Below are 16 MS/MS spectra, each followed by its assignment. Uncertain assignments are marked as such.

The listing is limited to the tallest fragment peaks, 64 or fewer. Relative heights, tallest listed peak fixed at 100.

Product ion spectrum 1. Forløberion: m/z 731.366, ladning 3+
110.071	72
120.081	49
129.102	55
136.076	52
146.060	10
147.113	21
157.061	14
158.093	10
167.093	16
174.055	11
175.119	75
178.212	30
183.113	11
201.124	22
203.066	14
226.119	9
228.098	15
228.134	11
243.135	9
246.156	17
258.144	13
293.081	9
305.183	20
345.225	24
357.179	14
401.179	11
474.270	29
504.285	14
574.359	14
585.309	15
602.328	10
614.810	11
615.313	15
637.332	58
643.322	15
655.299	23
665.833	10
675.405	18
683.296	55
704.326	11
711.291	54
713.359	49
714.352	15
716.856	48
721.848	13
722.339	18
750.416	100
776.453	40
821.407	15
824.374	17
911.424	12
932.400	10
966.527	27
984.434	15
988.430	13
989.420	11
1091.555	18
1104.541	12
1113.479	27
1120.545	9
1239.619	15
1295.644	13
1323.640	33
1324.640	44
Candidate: no reliable match

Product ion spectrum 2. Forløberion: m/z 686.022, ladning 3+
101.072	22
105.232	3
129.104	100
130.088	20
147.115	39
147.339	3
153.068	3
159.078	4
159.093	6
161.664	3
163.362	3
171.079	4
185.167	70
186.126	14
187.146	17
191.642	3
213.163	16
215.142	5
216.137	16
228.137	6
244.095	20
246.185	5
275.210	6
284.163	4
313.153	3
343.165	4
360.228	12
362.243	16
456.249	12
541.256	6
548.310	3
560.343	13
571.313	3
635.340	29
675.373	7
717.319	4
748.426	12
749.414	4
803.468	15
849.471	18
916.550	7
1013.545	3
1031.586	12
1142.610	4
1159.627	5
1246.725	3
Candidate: no confident match

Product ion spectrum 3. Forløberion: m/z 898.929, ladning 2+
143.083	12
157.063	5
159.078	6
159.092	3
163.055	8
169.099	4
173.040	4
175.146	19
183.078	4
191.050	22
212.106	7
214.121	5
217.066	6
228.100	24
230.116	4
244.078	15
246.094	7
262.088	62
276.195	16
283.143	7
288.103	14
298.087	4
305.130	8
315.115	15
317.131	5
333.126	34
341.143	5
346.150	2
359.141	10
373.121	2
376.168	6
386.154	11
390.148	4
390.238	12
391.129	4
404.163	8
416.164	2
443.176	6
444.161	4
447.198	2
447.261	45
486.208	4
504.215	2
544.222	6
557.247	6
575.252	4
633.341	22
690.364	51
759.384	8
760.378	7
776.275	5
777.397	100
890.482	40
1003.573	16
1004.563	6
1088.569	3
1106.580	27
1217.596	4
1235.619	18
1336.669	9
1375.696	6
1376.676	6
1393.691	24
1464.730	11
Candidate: none found

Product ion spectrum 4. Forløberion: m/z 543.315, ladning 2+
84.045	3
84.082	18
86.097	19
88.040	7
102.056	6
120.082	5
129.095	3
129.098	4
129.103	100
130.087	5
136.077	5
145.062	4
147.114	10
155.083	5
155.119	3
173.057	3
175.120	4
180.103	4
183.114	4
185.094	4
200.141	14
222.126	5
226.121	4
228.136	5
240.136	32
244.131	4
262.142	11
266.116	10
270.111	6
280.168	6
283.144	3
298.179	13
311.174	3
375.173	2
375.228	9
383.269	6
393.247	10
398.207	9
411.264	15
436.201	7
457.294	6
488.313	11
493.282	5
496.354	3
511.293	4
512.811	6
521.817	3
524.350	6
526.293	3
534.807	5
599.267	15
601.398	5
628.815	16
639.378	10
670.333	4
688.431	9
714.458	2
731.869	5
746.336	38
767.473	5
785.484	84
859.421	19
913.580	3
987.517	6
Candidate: no confident match

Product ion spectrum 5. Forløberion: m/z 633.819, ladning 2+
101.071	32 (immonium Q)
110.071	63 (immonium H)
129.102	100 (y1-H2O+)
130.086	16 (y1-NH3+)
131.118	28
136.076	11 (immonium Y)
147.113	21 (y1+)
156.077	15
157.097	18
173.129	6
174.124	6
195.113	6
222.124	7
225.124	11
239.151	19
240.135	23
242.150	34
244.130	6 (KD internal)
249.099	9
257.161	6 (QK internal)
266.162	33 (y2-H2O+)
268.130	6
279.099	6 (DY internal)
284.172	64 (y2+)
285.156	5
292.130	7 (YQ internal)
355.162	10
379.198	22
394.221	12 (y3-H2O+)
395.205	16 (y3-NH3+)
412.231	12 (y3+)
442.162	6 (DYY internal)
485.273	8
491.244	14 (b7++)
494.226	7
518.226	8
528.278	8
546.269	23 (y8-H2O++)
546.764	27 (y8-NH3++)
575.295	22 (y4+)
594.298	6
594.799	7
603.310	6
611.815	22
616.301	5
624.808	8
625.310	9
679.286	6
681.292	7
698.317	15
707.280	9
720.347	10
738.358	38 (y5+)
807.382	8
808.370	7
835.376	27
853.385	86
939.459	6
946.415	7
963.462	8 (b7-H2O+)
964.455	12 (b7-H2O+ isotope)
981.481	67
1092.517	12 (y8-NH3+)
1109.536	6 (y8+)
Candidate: [Acetyl]-LQKDYYQHK at M+2
Estimated confidence: good
Calculated monoisotopic mass: 1263.6248 Da
Matched intensity: 50%

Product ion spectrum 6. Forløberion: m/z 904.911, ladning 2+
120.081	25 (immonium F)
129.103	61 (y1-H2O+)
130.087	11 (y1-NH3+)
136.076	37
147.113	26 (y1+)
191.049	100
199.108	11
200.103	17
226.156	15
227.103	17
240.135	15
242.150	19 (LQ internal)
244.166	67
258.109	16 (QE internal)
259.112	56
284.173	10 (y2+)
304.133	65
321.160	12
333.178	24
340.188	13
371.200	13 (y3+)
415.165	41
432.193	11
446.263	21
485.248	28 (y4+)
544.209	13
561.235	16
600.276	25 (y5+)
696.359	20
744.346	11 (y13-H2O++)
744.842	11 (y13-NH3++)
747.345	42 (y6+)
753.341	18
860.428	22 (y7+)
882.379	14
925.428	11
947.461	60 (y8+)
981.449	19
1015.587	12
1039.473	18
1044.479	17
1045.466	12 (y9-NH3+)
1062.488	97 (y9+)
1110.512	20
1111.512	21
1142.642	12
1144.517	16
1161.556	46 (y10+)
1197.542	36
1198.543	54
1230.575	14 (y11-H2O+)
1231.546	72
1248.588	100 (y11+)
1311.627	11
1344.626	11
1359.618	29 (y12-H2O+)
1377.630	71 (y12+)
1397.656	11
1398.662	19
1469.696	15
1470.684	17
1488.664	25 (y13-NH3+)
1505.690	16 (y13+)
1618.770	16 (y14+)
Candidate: [Acetyl]-M[Oxidation]LQESVDSLFDNSHK at M+1
Estimated confidence: firm
Calculated monoisotopic mass: 1806.8094 Da
Matched intensity: 45%

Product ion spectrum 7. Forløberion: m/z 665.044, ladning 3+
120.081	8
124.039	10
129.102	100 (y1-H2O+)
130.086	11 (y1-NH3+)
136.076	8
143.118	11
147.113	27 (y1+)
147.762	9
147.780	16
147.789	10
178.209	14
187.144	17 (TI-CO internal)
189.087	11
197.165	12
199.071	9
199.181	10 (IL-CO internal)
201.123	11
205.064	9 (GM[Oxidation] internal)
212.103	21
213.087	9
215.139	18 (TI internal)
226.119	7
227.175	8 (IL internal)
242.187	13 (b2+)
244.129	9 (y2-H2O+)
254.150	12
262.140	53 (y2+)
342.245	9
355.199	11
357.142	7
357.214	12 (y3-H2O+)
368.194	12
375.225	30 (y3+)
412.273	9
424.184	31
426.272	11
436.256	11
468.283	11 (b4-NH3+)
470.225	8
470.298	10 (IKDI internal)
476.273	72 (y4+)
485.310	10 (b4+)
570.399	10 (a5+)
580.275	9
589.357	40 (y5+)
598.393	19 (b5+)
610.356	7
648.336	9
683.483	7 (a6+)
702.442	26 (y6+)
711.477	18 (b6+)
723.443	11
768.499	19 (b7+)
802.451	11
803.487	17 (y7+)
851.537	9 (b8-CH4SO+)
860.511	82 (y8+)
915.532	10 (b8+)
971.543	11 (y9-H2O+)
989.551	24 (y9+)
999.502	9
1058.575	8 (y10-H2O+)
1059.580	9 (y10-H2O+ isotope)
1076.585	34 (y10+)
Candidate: KIKDILGM[Oxidation]SEGTIITLDK at M+2
Estimated confidence: firm
Calculated monoisotopic mass: 1990.1020 Da
Matched intensity: 69%

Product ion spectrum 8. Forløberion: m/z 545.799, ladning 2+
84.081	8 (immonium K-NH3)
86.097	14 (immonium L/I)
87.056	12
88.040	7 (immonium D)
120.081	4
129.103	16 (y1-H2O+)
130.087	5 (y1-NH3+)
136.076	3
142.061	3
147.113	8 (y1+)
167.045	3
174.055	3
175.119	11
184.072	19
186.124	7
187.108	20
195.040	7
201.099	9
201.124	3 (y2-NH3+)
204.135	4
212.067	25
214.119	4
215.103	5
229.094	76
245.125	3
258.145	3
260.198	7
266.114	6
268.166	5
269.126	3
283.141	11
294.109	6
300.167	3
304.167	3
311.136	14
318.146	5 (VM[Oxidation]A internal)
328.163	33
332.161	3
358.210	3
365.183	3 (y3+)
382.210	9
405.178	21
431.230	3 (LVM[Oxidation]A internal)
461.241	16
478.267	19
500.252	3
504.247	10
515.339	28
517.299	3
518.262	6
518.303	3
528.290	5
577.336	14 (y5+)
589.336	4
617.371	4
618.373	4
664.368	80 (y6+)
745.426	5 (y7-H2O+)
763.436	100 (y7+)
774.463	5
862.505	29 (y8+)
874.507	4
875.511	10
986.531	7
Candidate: [Acetyl]-ADVVSLVM[Oxidation]AK
Estimated confidence: good
Calculated monoisotopic mass: 1089.5740 Da
Matched intensity: 39%

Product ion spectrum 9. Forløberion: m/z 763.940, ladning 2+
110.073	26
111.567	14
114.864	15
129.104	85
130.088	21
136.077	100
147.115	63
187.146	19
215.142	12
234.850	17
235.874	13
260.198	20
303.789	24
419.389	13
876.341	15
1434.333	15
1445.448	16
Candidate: unassigned

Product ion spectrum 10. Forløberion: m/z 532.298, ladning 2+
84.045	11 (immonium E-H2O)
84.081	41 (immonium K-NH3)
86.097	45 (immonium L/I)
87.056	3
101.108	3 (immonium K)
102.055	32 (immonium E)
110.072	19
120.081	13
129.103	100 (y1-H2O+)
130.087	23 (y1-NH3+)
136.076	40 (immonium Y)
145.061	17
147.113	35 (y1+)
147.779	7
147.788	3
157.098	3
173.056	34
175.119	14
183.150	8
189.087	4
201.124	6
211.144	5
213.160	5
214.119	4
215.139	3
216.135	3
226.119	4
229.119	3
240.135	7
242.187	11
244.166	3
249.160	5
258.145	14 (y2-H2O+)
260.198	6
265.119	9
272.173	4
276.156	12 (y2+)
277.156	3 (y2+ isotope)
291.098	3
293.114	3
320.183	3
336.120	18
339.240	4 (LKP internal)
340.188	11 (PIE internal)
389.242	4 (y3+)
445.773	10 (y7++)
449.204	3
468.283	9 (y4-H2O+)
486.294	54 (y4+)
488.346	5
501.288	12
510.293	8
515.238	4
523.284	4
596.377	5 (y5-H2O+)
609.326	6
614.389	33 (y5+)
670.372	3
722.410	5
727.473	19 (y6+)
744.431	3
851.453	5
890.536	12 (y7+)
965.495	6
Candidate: [Acetyl]-EYLKPIEK at M+2
Estimated confidence: good
Calculated monoisotopic mass: 1060.5805 Da
Matched intensity: 64%

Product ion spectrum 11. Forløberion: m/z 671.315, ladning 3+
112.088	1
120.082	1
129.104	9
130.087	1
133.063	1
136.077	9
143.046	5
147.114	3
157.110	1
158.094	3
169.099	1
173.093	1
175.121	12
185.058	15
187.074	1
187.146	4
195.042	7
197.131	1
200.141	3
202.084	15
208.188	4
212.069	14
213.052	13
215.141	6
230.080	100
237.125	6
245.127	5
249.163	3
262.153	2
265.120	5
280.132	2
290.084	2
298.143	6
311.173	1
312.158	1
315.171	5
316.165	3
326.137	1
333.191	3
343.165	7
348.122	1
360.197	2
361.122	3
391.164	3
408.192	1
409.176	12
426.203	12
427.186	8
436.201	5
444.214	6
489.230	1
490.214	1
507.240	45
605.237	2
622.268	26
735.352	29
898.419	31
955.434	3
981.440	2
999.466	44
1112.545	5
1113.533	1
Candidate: unassigned

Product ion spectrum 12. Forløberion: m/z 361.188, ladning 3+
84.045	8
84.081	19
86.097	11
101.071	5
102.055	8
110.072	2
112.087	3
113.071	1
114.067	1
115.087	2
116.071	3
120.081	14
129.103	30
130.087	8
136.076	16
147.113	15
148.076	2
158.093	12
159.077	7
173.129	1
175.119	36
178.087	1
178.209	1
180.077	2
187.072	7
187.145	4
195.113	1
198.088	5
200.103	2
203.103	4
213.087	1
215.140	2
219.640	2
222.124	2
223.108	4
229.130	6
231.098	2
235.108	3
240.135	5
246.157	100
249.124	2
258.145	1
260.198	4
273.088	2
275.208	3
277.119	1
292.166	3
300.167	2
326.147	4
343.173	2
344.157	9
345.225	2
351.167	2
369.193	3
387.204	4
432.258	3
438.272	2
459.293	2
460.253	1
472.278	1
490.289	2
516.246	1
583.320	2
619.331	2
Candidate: no reliable match

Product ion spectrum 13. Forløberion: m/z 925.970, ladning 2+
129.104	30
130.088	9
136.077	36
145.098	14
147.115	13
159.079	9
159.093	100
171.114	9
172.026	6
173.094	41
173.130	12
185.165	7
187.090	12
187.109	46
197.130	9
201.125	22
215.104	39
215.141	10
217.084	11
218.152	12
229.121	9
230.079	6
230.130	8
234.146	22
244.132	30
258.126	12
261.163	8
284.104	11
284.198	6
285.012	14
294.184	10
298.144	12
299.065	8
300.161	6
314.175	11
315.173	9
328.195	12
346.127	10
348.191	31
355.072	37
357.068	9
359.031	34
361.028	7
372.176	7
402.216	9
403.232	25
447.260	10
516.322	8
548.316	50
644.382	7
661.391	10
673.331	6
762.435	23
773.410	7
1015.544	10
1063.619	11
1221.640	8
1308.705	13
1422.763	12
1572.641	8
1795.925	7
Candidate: no peptide assigned

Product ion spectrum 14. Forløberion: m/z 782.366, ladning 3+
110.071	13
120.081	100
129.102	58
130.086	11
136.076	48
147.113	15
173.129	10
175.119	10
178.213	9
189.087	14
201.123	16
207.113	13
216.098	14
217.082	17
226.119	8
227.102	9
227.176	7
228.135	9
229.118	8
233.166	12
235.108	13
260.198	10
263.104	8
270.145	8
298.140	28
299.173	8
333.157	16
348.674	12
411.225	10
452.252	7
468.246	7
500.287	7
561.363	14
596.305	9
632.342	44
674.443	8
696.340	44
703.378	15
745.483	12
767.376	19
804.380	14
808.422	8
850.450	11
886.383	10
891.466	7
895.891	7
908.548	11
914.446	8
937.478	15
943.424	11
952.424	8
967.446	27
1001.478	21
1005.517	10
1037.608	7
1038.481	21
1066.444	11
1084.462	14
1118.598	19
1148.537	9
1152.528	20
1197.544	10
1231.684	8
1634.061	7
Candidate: unassigned

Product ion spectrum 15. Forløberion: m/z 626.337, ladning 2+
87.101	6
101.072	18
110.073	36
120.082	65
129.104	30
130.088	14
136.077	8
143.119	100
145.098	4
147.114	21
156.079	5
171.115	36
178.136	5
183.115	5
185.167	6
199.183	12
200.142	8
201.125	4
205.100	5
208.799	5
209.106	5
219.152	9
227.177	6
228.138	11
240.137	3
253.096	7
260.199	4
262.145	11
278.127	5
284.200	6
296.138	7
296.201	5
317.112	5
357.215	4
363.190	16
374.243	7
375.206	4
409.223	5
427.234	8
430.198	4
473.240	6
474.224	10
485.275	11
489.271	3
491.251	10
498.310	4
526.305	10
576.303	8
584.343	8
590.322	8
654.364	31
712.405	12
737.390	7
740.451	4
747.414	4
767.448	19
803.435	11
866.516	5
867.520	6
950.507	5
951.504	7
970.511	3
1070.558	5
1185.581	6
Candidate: unknown

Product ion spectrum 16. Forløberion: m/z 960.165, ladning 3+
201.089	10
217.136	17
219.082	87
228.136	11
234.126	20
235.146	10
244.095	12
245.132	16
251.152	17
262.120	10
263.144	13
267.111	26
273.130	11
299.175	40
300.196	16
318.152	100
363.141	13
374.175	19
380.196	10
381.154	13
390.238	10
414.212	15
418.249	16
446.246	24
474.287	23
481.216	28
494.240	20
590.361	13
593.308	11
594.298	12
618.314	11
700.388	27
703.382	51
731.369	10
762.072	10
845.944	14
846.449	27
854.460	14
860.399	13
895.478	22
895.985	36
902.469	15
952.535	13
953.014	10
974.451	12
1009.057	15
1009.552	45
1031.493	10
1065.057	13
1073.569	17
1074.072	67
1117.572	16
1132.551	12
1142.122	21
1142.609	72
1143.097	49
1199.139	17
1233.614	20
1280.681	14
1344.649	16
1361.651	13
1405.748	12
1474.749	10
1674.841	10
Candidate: no confident match

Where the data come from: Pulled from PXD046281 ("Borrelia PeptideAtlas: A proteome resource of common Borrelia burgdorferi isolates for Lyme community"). The sample derives from Borreliella burgdorferi. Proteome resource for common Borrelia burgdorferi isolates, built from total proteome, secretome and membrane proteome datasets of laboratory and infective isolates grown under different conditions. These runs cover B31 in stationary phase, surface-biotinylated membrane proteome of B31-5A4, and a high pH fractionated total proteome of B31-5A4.